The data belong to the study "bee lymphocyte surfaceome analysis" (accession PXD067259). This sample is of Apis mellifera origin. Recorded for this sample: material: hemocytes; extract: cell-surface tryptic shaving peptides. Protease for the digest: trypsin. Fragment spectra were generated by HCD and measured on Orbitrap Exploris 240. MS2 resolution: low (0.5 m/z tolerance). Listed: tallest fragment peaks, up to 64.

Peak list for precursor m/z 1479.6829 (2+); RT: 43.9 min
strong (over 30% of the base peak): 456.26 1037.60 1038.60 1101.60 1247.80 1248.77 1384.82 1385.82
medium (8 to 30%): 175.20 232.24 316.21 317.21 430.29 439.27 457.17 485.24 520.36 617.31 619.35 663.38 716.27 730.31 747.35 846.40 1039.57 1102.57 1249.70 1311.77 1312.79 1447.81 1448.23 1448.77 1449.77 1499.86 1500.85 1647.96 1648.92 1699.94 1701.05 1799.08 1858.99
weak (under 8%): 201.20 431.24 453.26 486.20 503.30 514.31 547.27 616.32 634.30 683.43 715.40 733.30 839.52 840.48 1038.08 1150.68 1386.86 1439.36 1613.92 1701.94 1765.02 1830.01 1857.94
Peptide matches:
- LSNDMGEVSYVSLDHPIPTGYYPTM[Oxidation]R (high, 90%)
Modifications: oxidation on M25
Chemical formula: C130H196N32O43S2
Matched intensity: 28%
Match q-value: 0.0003
From protein: Hexamerin 70b (Hex70b, Q6J4Q1)
Observed mass: 2957.351 Da
Fragment ions: y_1 +R = 175.20, y_4 +PTM[Oxidation] = 520.36, y_5 +Y = 683.43, y_9 = 1101.60, y_11 +PI = 1311.77, y_12 +H = 1448.77, b_2 +LS = 201.20, b_4 +ND = 430.29, b_7 +MGE = 747.35, b_15 = 1647.96, b_17 +PI = 1857.94, y_4-NH3 = 503.30, b_7-NH3 = 730.31, a_17 = 1830.01, y_6 or b_8 = 846.40, b_4 iso1 = 431.24, y_9 iso1 = 1102.57, y_11 iso1 = 1312.79, y_12 iso1 = 1449.77, b_15 iso1 = 1648.92, b_17 iso1 = 1858.99